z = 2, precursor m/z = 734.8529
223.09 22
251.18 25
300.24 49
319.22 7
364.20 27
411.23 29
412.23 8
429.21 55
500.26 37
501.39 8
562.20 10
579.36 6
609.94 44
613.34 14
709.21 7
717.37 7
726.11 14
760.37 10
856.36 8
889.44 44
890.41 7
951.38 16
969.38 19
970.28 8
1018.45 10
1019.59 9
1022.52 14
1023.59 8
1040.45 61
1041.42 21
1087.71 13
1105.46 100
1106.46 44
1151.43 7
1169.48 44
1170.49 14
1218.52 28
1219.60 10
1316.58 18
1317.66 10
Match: SYLSEEM[Oxidation]IAEFK[Label:13C(6)] [very strong]
Elemental formula: C59[13C]6H99N13O23S
Mass error: +0.9 ppm
Bond coverage: 10 of 11
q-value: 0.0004
Source protein: Troponin C, skeletal muscle (Tnnc2, P20801)
Measured neutral mass: 1467.691 Da
Stretches of unproven order: S1-Y2
Marked peaks:
223.09 a2
251.18 b2
300.24 y2
364.20 b3
411.23 y3-H2O
429.21 y3
500.26 y4
501.39 y4 iso1
562.20 b5-H2O
609.94 y10^2+
613.34 y5
709.21 b6
726.11 precursor-H2O^2+
760.37 y6
856.36 b7
889.44 y7
890.41 y7 iso1
951.38 b8-H2O
969.38 b8
970.28 b8 iso1
1018.45 y8
1022.52 b9-H2O
1023.59 b9-H2O iso1
1040.45 b9
1041.42 b9 iso1
1105.46 y9
1106.46 y9 iso1
1151.43 b10-H2O
1169.48 b10
1170.49 b10 iso1
1218.52 y10
1219.60 y10 iso1
1316.58 b11
1317.66 b11 iso1

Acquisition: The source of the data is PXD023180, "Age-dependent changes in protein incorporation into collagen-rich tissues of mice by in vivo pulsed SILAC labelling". The sample comes from Mus musculus. Conditions of this sample: treatment: pulsed SILAC heavy lysine diet. Digestion: trypsin. Fragmentation used: CID. MS2 resolution: low (0.5 m/z tolerance).